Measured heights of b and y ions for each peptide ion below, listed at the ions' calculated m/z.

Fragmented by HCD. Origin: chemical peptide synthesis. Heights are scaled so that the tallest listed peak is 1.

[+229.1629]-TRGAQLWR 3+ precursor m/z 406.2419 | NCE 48
[175.1190,1.000] <y1>
[244.1631,0.110] <b2^2>
[272.6739,0.060] <b3^2>
[308.1924,0.110] <b4^2>
[331.2179,0.210] <b1>
[361.1983,0.350] <y2>
[372.2217,0.270] <b5^2>
[474.2823,0.170] <y3>
[602.3409,0.060] <y4>
[615.3776,0.100] <b4>
[673.3780,0.060] <y5>
[730.3995,0.120] <y6>
[743.4362,0.050] <b5>

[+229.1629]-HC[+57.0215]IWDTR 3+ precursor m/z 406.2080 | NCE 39
[175.1190,0.200] <y1>
[184.1182,0.120] <b1^2>
[264.1335,0.110] <b2^2>
[276.1666,1.000] <y2>
[367.2291,0.720] <b1>
[391.1936,0.170] <y3>
[471.2287,0.010] <b5^2>
[527.2598,0.320] <b2>
[577.2729,0.250] <y4>
[640.3438,0.030] <b3>
[690.3569,0.040] <y5>
[850.3876,0.010] <y6>

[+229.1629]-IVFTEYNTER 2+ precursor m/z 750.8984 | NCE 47
[175.1190,1.000] <y1>
[304.1616,0.140] <y2>
[343.2543,0.950] <b1>
[405.2092,0.100] <y3>
[442.3227,0.580] <b2>
[519.2521,0.070] <y4>
[589.3911,0.300] <b3>
[682.3155,0.160] <y5>
[690.4388,0.180] <b4>
[811.3581,0.030] <y6>
[819.4814,0.180] <b5>
[912.4058,0.030] <y7>
[1059.4741,0.040] <y8>
[1158.5426,0.030] <y9>

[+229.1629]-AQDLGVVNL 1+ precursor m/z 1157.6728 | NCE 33
[246.1448,0.010] <y2>
[301.2073,0.170] <b1>
[429.2659,0.190] <b2>
[544.2928,1.000] <b3>
[657.3769,0.360] <b4>
[714.3984,0.720] <b5>
[813.4668,0.800] <b6>
[912.5352,0.400] <b7>
[1026.5781,0.180] <b8>

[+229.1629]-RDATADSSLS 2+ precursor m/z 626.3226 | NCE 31
[106.0499,0.010] <y1>
[219.1339,0.080] <y2>
[372.7137,0.030] <b5^2>
[386.2713,0.010] <b1>
[430.2272,1.000] <b6^2>
[473.7432,0.110] <b7^2>
[501.2982,0.080] <b2>
[517.2592,0.700] <b8^2>
[572.3354,0.010] <b3>
[573.8013,0.650] <b9^2>
[744.4202,0.010] <b5>
[751.3469,0.010] <y8>
[859.4471,0.040] <b6>
[946.4791,0.020] <b7>
[1033.5111,0.110] <b8>

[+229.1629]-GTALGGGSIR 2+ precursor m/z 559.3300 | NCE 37
[175.1190,1.000] <y1>
[287.1917,0.150] <b1>
[288.2030,0.100] <y2>
[375.2350,0.030] <y3>
[388.2393,0.150] <b2>
[416.2378,0.020] <y9^2>
[432.2565,0.010] <y4>
[459.2765,0.340] <b3>
[489.2780,0.040] <y5>
[546.2994,0.220] <y6>
[572.3605,0.370] <b4>
[629.3820,0.180] <b5>
[659.3835,0.150] <y7>
[686.4034,0.170] <b6>
[730.4206,0.180] <y8>
[743.4249,0.420] <b7>
[830.4570,0.830] <b8>
[831.4683,0.420] <y9>
[943.5410,0.260] <b9>

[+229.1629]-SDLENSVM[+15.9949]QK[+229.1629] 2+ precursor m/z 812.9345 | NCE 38
[317.2022,0.170] <b1>
[376.2757,0.420] <y1>
[432.2292,1.000] <b2>
[504.3343,0.280] <y2>
[545.3132,0.260] <b3>
[651.3697,0.070] <y3>
[674.3558,0.430] <b4>
[750.4381,0.020] <y4>
[788.3987,0.270] <b5>
[837.4702,0.020] <y5>
[875.4308,0.360] <b6>
[951.5131,0.040] <y6>
[974.4992,0.240] <b7>
[1080.5557,0.020] <y7>
[1121.5345,0.020] <b8>
[1193.6398,0.020] <y8>
[1249.5931,0.010] <b9>

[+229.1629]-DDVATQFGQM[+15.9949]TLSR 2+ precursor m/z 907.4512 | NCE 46
[175.1190,0.290] <y1>
[262.1510,0.060] <y2>
[345.1971,0.260] <b1>
[375.2350,0.190] <y3>
[460.2241,1.000] <b2>
[476.2827,0.080] <y4>
[559.2925,0.310] <b3>
[630.3297,0.300] <b4>
[731.3773,0.110] <b5>
[859.4359,0.120] <b6>
[1006.5043,0.030] <b7>
[1063.5258,0.030] <b8>

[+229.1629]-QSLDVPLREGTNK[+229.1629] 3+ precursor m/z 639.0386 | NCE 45
[358.2288,0.220] <b1>
[376.2757,0.220] <y1>
[445.2608,0.190] <b2>
[467.2694,0.010] <y6^2>
[490.3187,0.080] <y2>
[558.3448,0.100] <b3>
[569.8427,0.010] <b8^2>
[572.3378,0.070] <y8^2>
[591.3663,0.050] <y3>
[621.8720,0.220] <y9^2>
[648.3878,0.160] <y4>
[673.3718,1.000] <b4>
[770.4200,0.030] <b12^2>
[772.4402,0.220] <b5>
[777.4304,0.130] <y5>
[779.4435,0.050] <y12^2>
[982.5771,0.020] <b7>
[1143.6683,0.030] <y8>
[1242.7367,0.020] <y9>
[1357.7637,0.030] <y10>

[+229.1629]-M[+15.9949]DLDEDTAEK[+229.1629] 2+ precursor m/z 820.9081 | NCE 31
[376.2757,0.610] <y1>
[377.2056,0.180] <b1>
[492.2325,0.320] <b2>
[505.3183,0.200] <y2>
[576.3555,0.190] <y3>
[605.3166,0.130] <b3>
[677.4031,1.000] <y4>
[720.3436,0.400] <b4>
[792.4301,0.220] <y5>
[849.3862,0.100] <b5>
[921.4727,0.640] <y6>
[964.4131,0.380] <b6>
[1036.4996,0.190] <y7>
[1136.4979,0.060] <b8>
[1149.5836,0.440] <y8>
[1264.6106,0.210] <y9>
[1265.5405,0.170] <b9>

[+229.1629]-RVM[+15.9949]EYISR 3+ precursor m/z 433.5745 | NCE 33
[175.1190,0.600] <y1>
[188.1212,0.050] <y3^2>
[193.6393,0.210] <b1^2>
[243.1735,0.050] <b2^2>
[262.1510,0.520] <y2>
[269.6528,0.070] <y4^2>
[316.6912,0.060] <b3^2>
[375.2350,0.880] <y3>
[381.2125,0.220] <b4^2>
[462.7442,0.450] <b5^2>
[485.3397,0.060] <b2>
[519.2862,0.290] <b6^2>
[538.2984,1.000] <y4>
[562.8022,0.180] <b7^2>
[667.3409,0.430] <y5>

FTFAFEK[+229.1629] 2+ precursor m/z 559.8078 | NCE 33
[249.1234,0.310] <b2>
[376.2757,0.610] <y1>
[396.1918,0.090] <b3>
[435.7498,0.030] <y5^2>
[467.2289,0.090] <b4>
[505.3183,0.730] <y2>
[652.3867,1.000] <y3>
[723.4238,0.610] <y4>
[870.4922,0.340] <y5>